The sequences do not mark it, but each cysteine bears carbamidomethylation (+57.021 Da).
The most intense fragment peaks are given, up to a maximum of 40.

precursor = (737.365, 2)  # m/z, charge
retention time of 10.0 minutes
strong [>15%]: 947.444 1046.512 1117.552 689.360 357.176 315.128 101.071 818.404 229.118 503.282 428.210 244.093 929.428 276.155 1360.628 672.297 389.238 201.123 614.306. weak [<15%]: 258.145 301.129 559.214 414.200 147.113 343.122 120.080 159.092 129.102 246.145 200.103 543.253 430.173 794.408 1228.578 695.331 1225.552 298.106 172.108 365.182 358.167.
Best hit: IDQAVEEWNIEK [almost certain]
Modifications: none; Elemental formula: C65H100N16O23; Calculated monoisotopic mass: 1472.7147 Da; Measured neutral mass: 1472.715 Da; Order taken from the database: none
Fragment matches:
101.071: immonium Q
129.102: y1-H2O
147.113: y1
159.092: immonium W
172.108: internal QA-CO
200.103: internal QA
201.123: a2
229.118: b2
244.093: internal DQ
258.145: y2-H2O
276.155: y2
301.129: internal WN
315.128: internal DQA
357.176: b3
389.238: y3
414.200: internal DQAV
428.210: b4
430.173: internal EWN
503.282: y4
543.253: internal EWNI
559.214: internal EEWN
614.306: y10-H2O 2+
689.360: y5
818.404: y6
929.428: y7-H2O
947.444: y7
1046.512: y8
1117.552: y9
1228.578: y10-NH3
1360.628: y11

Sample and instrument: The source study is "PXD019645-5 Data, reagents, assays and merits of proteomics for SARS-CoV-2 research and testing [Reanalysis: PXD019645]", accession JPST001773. Protease used: trypsin. The instrument in this experiment was Orbitrap Fusion Lumos.